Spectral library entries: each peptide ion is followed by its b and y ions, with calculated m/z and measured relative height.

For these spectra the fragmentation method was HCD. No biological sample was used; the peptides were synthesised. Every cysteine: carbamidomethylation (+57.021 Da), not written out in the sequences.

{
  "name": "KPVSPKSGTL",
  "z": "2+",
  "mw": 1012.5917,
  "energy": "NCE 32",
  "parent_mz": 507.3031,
  "ions": [[132.102, 90, "y1"], [226.155, 340, "b2"], [233.150, 100, "y2"], [325.223, 140, "b3"], [377.203, 30, "y4"], [412.255, 100, "b4"], [441.756, 60, "b9(2+)"], [443.256, 500, "y9(2+)"], [505.298, 90, "y5"], [509.308, 50, "b5"], [602.351, 769, "y6"], [637.403, 60, "b6"], [689.383, 789, "y7"], [724.435, 30, "b7"], [781.457, 50, "b8"], [788.451, 330, "y8"], [885.504, 999, "y9"]]
}

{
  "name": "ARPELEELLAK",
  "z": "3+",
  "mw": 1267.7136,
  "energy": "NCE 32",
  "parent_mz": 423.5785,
  "ions": [[147.113, 250, "y1"], [218.150, 430, "y2"], [222.663, 10, "y4(2+)"], [227.624, 20, "b4(2+)"], [228.146, 210, "b2"], [284.166, 30, "b5(2+)"], [325.198, 50, "b3"], [331.234, 250, "y3"], [348.687, 20, "b6(2+)"], [413.209, 10, "b7(2+)"], [444.318, 200, "y4"], [454.241, 999, "b4"], [567.325, 390, "b5"], [573.361, 240, "y5"], [696.367, 180, "b6"], [702.403, 150, "y6"], [815.487, 10, "y7"], [825.410, 120, "b7"], [938.494, 20, "b8"]]
}

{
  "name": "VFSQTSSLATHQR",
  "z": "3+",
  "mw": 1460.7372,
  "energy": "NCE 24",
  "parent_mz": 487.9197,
  "ions": [[247.144, 170, "b2"], [303.178, 20, "y2"], [334.176, 20, "b3"], [406.722, 10, "y7(2+)"], [440.236, 30, "y3"], [450.238, 40, "y8(2+)"], [500.762, 130, "y9(2+)"], [541.284, 50, "y4"], [564.791, 60, "y10(2+)"], [608.307, 999, "y11(2+)"], [612.321, 60, "y5"], [681.842, 270, "y12(2+)"], [725.405, 20, "y6"], [812.437, 30, "y7"], [899.469, 30, "y8"], [1000.517, 50, "y9"]]
}

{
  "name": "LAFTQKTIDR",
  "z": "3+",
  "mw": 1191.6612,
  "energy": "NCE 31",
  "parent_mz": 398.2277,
  "ions": [[175.119, 599, "y1"], [185.128, 330, "b2"], [202.119, 20, "y3(2+)"], [290.146, 140, "y2"], [316.690, 70, "y5(2+)"], [380.719, 120, "y6(2+)"], [403.230, 250, "y3"], [431.243, 669, "y7(2+)"], [433.245, 20, "b4"], [504.278, 999, "y4"], [504.777, 729, "y8(2+)"], [540.296, 729, "y9(2+)"], [561.303, 90, "b5"], [632.373, 879, "y5"], [760.431, 420, "y6"], [861.479, 390, "y7"]]
}

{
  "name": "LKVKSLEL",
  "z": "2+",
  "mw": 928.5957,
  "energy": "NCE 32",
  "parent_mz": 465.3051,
  "ions": [[132.102, 739, "y1"], [242.186, 320, "b2"], [261.145, 110, "y2"], [341.255, 160, "b3"], [399.758, 110, "b7(2+)"], [408.763, 340, "y7(2+)"], [461.261, 60, "y4"], [469.350, 70, "b4"], [556.382, 130, "b5"], [589.356, 340, "y5"], [669.466, 110, "b6"], [688.424, 999, "y6"], [798.508, 300, "b7"], [816.519, 370, "y7"]]
}

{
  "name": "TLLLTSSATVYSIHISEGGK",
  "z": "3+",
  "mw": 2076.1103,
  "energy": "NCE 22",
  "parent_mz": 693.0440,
  "ions": [[215.139, 549, "b2"], [261.156, 20, "y3"], [328.223, 430, "b3"], [441.307, 110, "b4"], [477.230, 40, "y5"], [542.355, 50, "b5"], [545.780, 20, "y10(2+)"], [590.314, 20, "y6"], [595.314, 10, "y11(2+)"], [645.838, 50, "y12(2+)"], [681.357, 100, "y13(2+)"], [724.873, 170, "y14(2+)"], [727.373, 50, "y7"], [768.389, 380, "y15(2+)"], [818.912, 999, "y16(2+)"], [840.457, 20, "y8"], [875.455, 759, "y17(2+)"], [927.489, 50, "y9"], [931.997, 879, "y18(2+)"], [1090.553, 90, "y10"], [1189.621, 20, "y11"], [1290.669, 30, "y12"]]
}

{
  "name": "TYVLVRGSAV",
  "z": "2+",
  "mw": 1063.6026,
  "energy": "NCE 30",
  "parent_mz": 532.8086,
  "ions": [[118.086, 50, "y1"], [189.123, 50, "y2"], [265.118, 769, "b2"], [364.187, 200, "b3"], [400.753, 20, "y8(2+)"], [477.271, 20, "b4"], [489.278, 100, "y5"], [588.346, 300, "y6"], [701.430, 689, "y7"], [732.440, 30, "b6"], [800.499, 999, "y8"], [876.494, 30, "b8"], [947.531, 40, "b9"], [963.562, 20, "y9"]]
}

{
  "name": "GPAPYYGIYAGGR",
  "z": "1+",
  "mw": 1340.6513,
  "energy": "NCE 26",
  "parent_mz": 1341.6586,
  "ions": [[175.119, 350, "y1"], [360.199, 340, "y4"], [649.298, 300, "b6"], [693.368, 480, "y7"], [819.404, 729, "b8"], [982.467, 370, "b9"], [1053.504, 989, "b10"], [1110.526, 350, "b11"], [1116.547, 939, "y10"], [1187.584, 999, "y11"], [1284.637, 430, "y12"]]
}